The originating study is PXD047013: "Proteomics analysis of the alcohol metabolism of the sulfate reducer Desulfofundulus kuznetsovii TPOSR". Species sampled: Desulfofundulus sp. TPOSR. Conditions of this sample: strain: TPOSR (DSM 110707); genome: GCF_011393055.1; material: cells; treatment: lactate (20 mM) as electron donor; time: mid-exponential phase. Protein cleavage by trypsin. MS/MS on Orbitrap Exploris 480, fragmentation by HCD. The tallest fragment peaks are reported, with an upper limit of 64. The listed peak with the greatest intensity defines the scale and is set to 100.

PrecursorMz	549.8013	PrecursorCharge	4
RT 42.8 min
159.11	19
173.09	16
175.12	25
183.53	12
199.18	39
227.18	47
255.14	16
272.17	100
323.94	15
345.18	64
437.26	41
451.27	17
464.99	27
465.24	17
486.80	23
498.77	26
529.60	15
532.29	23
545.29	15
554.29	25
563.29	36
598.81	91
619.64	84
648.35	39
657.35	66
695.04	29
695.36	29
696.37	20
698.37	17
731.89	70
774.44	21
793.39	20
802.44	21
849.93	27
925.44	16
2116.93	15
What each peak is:
175.12 y1
272.17 y2
498.77 y9^2+
563.29 y10^2+
598.81 y11^2+
648.35 y12^2+
619.64 y17^3+
464.99 y17^4+
657.35 y18^3+
695.04 y19^3+
227.18 b2
802.44 b7
255.14 y2-NH3
554.29 y10-H2O^2+
199.18 a2
774.44 a7
465.24 y17^4+ M+1
Plausible peptides: {"LLLPVDLVVAEAARPEAEPR plus a calcium ion in place of two protons (+37.947 Da), site not determined": "90%"}
Protein: Phosphoglycerate kinase (pgk, A0A1M6C497)
Measured neutral mass: 2195.176 Da